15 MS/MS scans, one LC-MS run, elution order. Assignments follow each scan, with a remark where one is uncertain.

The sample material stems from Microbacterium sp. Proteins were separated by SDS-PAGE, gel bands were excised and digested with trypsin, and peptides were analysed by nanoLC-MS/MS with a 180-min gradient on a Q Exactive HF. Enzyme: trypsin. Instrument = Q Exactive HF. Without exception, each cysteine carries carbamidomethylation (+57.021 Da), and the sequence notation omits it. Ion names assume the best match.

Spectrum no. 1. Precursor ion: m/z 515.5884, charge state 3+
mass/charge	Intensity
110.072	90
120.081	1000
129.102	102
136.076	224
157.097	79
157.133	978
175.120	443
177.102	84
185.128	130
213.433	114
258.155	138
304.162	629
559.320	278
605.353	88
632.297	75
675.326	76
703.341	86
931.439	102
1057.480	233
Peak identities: 175.120 y1 +R; 304.162 y2 +E; 632.297 y5 +VND; 703.341 y6 +A; 931.439 y8 +PM; 185.128 b2 +AI; 157.133 a2
Likeliest peptide: AITGRDPMAVNDER
Confidence in the match: high, 90%
Modifications: none
Error: +1.3 ppm
Explained intensity: 49%

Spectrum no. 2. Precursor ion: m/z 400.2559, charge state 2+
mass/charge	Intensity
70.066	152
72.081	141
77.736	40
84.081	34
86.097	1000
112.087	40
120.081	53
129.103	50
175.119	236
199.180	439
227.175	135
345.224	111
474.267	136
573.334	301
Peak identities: 175.119 y1 +R; 345.224 y3 +AV; 474.267 y4 +E; 573.334 y5 +V; 227.175 b2 +LL; 199.180 a2; 72.081 imm(V); 86.097 imm(L/I); 112.087 imm(R-NH3)
Likeliest peptide: LLVEAVR
Confidence in the match: high, 85%
Also possible: LIVEAVR (very low, 10%)
These differ only by I and L, which have the same mass.
Modifications: none
Error: +1.1 ppm
Explained intensity: 89%

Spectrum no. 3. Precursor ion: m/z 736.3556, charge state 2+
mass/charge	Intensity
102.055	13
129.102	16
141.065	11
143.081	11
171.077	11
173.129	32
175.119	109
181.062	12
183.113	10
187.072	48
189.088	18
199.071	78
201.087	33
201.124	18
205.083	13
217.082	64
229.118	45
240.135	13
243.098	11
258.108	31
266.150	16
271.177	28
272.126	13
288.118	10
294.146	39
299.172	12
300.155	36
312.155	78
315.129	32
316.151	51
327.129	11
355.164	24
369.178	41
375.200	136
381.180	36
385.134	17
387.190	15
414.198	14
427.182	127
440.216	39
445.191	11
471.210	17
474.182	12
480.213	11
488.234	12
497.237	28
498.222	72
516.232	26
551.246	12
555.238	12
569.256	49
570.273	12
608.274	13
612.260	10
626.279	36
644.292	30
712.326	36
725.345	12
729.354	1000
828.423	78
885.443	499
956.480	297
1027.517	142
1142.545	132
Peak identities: 175.119 y1 +R; 375.200 y3 +AE; 729.354 y7; 828.423 y8 +V; 885.443 y9 +G; 956.480 y10 +A; 1027.517 y11 +A; 1142.545 y12 +D; 217.082 b2 +ES; 445.191 b4 +LD; 516.232 b5 +A; 644.292 b7 +AG; 712.326 y7-NH3; 199.071 b2-H2O; 312.155 b3-H2O; 427.182 b4-H2O; 498.222 b5-H2O; 569.256 b6-H2O; 626.279 b7-H2O; 725.345 b8-H2O; 102.055 a1; 189.088 a2; 488.234 a5; 143.081 AA internal; 173.129 SL-CO internal; 183.113 SL-H2O internal; 187.072 DA internal; 201.087 AE internal; 201.124 SL internal; 229.118 LD internal; 240.135 PAA internal; 258.108 DAA internal; 299.172 AAGV internal; 300.155 LDA internal; 315.129 DAAG internal; 316.151 SLD internal; 355.164 PAAD internal; 387.190 SLDA internal; 555.238 PAADAE internal
Likeliest peptide: ESLDAAGVPAADAER
Confidence in the match: very high, 99%
Modifications: none
Error: +1.1 ppm
Explained intensity: 88%

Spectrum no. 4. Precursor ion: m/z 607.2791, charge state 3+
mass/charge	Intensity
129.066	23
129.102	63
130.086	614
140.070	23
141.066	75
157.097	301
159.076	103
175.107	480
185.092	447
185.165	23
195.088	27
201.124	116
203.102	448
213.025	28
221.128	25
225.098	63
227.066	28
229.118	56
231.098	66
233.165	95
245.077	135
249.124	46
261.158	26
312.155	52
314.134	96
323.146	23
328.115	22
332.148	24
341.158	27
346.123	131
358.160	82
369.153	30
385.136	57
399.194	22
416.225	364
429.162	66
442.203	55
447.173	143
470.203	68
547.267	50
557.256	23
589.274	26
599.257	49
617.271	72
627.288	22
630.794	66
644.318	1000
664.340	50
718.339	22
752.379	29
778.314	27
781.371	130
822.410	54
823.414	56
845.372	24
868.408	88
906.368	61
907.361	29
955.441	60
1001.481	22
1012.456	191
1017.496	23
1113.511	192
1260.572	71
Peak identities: 416.225 y4; 547.267 y5 +M; 644.318 y6 +P; 781.371 y7 +H; 868.408 y8 +S; 955.441 y9 +S; 1012.456 y10 +G; 1113.511 y11 +T; 557.256 y11²⁺; 1260.572 y12 +F; 630.794 y12²⁺; 203.102 b2 +TT; 332.148 b3 +E; 447.173 b4 +D; 399.194 y4-NH3; 627.288 y6-NH3; 185.092 b2-H2O; 314.134 b3-H2O; 429.162 b4-H2O; 175.107 a2; 141.066 TG-H2O internal; 159.076 TG internal; 201.124 DI-CO internal; 221.128 FT-CO internal; 225.098 SH internal; 227.066 ED-H2O internal; 229.118 DI internal; 231.098 TE internal; 233.165 IF-CO internal; 245.077 ED internal; 249.124 FT internal; 261.158 IF internal; 328.115 TED-H2O internal; 346.123 TED internal; 358.160 EDI internal; 369.153 GSSH internal; 470.203 PMPSG internal
Likeliest peptide: TTEDIFTGSSHPMPSGR
Confidence in the match: very high, 99%
Modifications: none
Error: -2.8 ppm
Explained intensity: 73%

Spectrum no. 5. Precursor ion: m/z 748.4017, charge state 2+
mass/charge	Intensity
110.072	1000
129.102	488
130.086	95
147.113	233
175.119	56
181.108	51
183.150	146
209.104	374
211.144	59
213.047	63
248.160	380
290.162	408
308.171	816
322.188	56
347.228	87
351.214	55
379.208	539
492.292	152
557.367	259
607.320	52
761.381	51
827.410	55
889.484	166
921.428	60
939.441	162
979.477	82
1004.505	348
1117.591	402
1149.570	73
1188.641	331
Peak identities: 147.113 y1 +K; 248.160 y2 +T; 347.228 y3 +V; 557.367 y5 +PL; 889.484 y8 +ATC; 1004.505 y9 +D; 1117.591 y10 +I; 1188.641 y11 +A; 308.171 b3 +GLH; 379.208 b4 +A; 492.292 b5 +I; 607.320 b6 +D; 939.441 b9 +ATC; 1149.570 b11 +PL; 129.102 y1-H2O; 130.086 y1-NH3; 290.162 b3-H2O; 921.428 b9-H2O; 351.214 a4; 181.108 HA-CO internal; 183.150 PL-CO internal; 209.104 HA internal; 211.144 PL internal; 322.188 LHA internal; 110.072 imm(H)
Likeliest peptide: GLHAIDATCPLVTK
Confidence in the match: very high, 99%
Modifications: only the fixed ones
Error: +1.6 ppm
Explained intensity: 96%

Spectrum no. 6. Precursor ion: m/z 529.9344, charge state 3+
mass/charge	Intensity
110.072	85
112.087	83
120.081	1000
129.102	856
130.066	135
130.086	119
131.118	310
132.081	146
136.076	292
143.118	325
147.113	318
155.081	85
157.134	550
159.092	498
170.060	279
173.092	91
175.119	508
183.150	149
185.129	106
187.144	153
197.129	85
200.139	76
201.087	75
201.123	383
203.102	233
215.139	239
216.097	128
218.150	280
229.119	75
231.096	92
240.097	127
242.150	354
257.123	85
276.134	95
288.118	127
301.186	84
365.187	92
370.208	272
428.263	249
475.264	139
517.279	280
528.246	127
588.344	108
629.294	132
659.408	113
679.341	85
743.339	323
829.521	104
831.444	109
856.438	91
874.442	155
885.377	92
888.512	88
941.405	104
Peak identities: 147.113 y1 +K; 218.150 y2 +A; 365.187 y3 +M[+15.9949]; 528.246 y4 +Y; 629.294 y5 +T; 743.339 y6 +N; 242.150 b2 +IQ; 370.208 b3 +Q; 517.279 b4 +F; 129.102 y1-H2O; 130.086 y1-NH3; 200.139 y2-H2O; 201.123 y2-NH3; 301.186 y3-CH4SO; 679.341 y6-CH4SO; 941.405 y8-NH3; 120.081 imm(F); 136.076 imm(Y)
Likeliest peptide: IQQFLSQNTYM[+15.9949]AK
Confidence in the match: very high, 99%
Modifications: oxidation on M11
Error: +3.2 ppm
Explained intensity: 46%

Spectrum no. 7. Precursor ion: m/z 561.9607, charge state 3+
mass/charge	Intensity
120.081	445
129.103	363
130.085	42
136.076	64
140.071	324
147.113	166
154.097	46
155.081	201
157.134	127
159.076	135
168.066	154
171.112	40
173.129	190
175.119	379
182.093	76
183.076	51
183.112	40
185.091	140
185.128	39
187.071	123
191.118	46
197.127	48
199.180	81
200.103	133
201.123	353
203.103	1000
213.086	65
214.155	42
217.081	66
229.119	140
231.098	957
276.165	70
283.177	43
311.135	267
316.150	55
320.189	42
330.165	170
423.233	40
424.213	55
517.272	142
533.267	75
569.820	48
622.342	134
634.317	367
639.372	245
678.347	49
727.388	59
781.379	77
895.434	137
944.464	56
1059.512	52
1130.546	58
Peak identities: 175.119 y1 +R; 639.372 y5; 320.189 y5²⁺; 569.820 y10²⁺; 727.388 y13²⁺ +VTD; 231.098 b2 +TE; 330.165 b3 +V; 622.342 y5-NH3; 895.434 y8-NH3; 213.086 b2-H2O; 203.103 a2; 316.150 VTD internal
Likeliest peptide: TEVTDLISGEPPNRR
Confidence in the match: high, 90%
Modifications: none
Error: +0.9 ppm
Explained intensity: 40%

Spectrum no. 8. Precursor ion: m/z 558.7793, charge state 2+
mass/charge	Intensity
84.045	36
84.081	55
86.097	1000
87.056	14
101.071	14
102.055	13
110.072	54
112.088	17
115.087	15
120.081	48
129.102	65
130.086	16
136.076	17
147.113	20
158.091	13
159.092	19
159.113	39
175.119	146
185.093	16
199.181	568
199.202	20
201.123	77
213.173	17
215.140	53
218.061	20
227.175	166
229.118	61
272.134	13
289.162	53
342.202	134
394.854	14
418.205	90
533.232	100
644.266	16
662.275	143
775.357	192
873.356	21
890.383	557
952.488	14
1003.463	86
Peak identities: 175.119 y1 +R; 289.162 y2 +N; 418.205 y3 +E; 533.232 y4 +D; 662.275 y5 +E; 775.357 y6 +L; 890.383 y7 +D; 1003.463 y8 +L; 227.175 b2 +LL; 342.202 b3 +D; 158.091 y1-NH3; 272.134 y2-NH3; 644.266 y5-H2O; 873.356 y7-NH3; 199.181 a2; 201.123 LD-CO internal; 229.118 LD internal; 84.045 imm(E-H2O); 86.097 imm(L/I); 87.056 imm(N); 102.055 imm(E); 112.088 imm(R-NH3)
Likeliest peptide: LLDLEDENR
Confidence in the match: very high, 99%
Modifications: none
Error: -1.6 ppm
Explained intensity: 87%

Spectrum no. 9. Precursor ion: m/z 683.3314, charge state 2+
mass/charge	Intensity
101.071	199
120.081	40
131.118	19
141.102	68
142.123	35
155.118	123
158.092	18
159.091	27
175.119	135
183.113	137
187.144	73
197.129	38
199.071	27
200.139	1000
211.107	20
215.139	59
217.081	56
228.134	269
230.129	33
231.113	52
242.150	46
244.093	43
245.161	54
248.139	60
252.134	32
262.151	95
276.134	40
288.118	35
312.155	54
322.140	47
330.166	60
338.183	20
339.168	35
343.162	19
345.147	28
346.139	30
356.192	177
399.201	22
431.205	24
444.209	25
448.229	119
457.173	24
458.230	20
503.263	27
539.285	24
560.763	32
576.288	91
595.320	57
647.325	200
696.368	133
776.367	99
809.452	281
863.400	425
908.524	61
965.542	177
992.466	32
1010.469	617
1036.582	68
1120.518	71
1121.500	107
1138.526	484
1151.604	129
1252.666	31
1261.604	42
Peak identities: 175.119 y1 +R; 262.151 y2 +S; 448.229 y3 +W; 576.288 y4 +Q; 647.325 y5 +A; 776.367 y6 +E; 863.400 y7 +S; 1010.469 y8 +F; 1138.526 y9 +Q; 228.134 b2 +NI; 356.192 b3 +Q; 503.263 b4 +F; 158.092 y1-NH3; 431.205 y3-NH3; 992.466 y8-H2O; 1120.518 y9-H2O; 1121.500 y9-NH3; 560.763 y9-H2O²⁺; 211.107 b2-NH3; 338.183 b3-H2O; 339.168 b3-NH3; 200.139 a2; 199.071 SE-H2O internal; 217.081 SE internal; 242.150 IQ internal; 248.139 QF-CO internal; 276.134 QF internal; 288.118 SEA internal; 101.071 imm(Q); 120.081 imm(F); 159.091 imm(W)
Likeliest peptide: NIQFSEAQWSR
Confidence in the match: very high, 99%
Modifications: none
Error: +0.7 ppm
Explained intensity: 69%

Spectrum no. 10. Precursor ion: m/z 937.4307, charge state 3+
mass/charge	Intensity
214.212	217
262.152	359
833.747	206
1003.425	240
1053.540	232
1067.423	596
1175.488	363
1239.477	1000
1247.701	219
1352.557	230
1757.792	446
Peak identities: 262.152 y2 +SR; 1067.423 y9; 1239.477 y11 +GD; 1352.557 y12 +L; 1053.540 b10; 1003.425 y9-CH4SO
Likeliest peptide: GIKDTSQSHVWAFLGDGEM[+15.9949]DEVESR isolated at M+1
Confidence in the match: low, 60%

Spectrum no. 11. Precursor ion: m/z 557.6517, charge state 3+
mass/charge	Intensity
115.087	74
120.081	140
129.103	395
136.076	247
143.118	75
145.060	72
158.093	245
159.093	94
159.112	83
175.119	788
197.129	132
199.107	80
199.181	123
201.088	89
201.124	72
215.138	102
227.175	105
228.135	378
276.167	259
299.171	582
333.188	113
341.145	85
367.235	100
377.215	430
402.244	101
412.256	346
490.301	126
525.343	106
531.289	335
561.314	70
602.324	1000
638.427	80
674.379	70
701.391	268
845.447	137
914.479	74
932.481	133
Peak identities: 175.119 y1 +R; 402.244 y3 +QV; 531.289 y4 +E; 602.324 y5 +A; 701.391 y6 +V; 845.447 y8 +GS; 932.481 y9 +S; 228.135 b2 +IN; 299.171 b3 +A; 412.256 b4 +I; 525.343 b5 +L; 638.427 b6 +I; 158.093 y1-NH3; 914.479 y9-H2O; 145.060 SG internal; 197.129 IT-H2O internal; 199.181 IL-CO internal; 201.088 AE internal; 215.138 IT internal; 227.175 IL internal
Likeliest peptide: INAILITSGSVAEQVR
Confidence in the match: very high, 99%
Modifications: none
Error: -1.8 ppm
Explained intensity: 67%

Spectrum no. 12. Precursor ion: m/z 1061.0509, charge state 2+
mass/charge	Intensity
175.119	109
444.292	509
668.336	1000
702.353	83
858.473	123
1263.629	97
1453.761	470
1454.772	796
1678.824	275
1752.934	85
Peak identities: 175.119 y1 +R; 444.292 y4 +LGV; 858.473 y8; 1453.761 y15; 668.336 b6; 1263.629 b13; 1454.772 y15 M+1
Likeliest peptide: DALRPDPALAGADEGLDLGVR
Confidence in the match: low, 60%

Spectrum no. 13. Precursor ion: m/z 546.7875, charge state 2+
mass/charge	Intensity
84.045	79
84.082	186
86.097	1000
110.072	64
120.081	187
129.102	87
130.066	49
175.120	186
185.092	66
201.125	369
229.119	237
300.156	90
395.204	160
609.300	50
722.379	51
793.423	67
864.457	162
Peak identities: 175.120 y1 +R; 395.204 y3 +GY; 609.300 y5 +VD; 722.379 y6 +I; 793.423 y7 +A; 864.457 y8 +A; 229.119 b2 +DL; 300.156 b3 +A; 201.125 a2; 86.097 imm(L/I)
Likeliest peptide: DLAAIVDGYR
Confidence in the match: low, 50%
Also possible: DLAALVDGYR (low, 50%)
These differ only by I and L, which have the same mass.

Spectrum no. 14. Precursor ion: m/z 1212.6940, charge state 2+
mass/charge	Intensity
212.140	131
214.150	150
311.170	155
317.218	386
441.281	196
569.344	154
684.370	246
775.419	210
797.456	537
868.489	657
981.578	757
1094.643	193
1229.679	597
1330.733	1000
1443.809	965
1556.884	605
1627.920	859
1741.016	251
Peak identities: 317.218 y3 +GLK; 775.419 y7; 1229.679 y12; 1330.733 y13 +T; 1443.809 y14 +L; 1556.884 y15 +I; 1627.920 y16 +A; 1741.016 y17 +I; 441.281 b4; 569.344 b5 +Q; 684.370 b6 +D; 797.456 b7 +I; 868.489 b8 +A; 981.578 b9 +I; 1094.643 b10 +L; 311.170 b3-NH3
Likeliest peptide: KAQLQDIAILTGGQVITEEVGLK
Confidence in the match: high, 90%
Modifications: none
Error: +4.1 ppm
Explained intensity: 97%

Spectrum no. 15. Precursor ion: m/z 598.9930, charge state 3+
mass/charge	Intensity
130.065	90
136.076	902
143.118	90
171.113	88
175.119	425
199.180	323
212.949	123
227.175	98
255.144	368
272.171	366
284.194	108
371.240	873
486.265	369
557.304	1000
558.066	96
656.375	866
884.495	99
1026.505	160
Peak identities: 175.119 y1 +R; 272.171 y2 +P; 371.240 y3 +V; 486.265 y4 +D; 557.304 y5 +A; 656.375 y6 +V; 884.495 y8 +DI; 227.175 b2 +IL; 284.194 b3 +G; 1026.505 b9; 255.144 y2-NH3; 199.180 a2; 143.118 LG-CO internal; 171.113 LG internal; 136.076 imm(Y)
Likeliest peptide: ILGLTSYYDIVADVPR
Confidence in the match: very high, 99%
Modifications: none
Error: +0.5 ppm
Explained intensity: 95%